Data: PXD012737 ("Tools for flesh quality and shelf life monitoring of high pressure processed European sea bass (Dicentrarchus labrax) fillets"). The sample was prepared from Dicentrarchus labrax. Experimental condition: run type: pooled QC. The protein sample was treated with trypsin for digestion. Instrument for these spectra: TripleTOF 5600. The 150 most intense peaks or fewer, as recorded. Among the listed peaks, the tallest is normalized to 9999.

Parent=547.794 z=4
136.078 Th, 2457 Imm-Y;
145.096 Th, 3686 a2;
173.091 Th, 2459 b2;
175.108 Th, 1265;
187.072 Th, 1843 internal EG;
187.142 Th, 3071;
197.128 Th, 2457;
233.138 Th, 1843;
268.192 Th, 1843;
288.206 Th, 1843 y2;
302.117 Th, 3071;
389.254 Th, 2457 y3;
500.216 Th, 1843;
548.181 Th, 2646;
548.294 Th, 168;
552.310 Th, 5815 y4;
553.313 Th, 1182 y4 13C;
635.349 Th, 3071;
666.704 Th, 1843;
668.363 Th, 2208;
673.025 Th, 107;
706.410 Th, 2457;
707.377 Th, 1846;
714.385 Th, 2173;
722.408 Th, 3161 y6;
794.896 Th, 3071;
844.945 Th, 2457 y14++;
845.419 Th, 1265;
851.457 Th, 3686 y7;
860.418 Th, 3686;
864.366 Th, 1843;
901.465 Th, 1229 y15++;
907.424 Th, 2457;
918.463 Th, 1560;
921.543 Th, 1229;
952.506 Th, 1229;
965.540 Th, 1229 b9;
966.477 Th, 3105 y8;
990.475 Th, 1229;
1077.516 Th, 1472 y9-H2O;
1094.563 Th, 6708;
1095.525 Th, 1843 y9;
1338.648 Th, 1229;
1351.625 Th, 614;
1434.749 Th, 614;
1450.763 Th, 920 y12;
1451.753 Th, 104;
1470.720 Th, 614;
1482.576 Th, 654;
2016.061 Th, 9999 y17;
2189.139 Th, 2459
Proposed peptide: ATLTLTHLNKEDEGLYTLR (firm)
Calculated monoisotopic mass: 2187.1535 Da; Matched intensity: 45%; Cleavages seen: 12 of 18; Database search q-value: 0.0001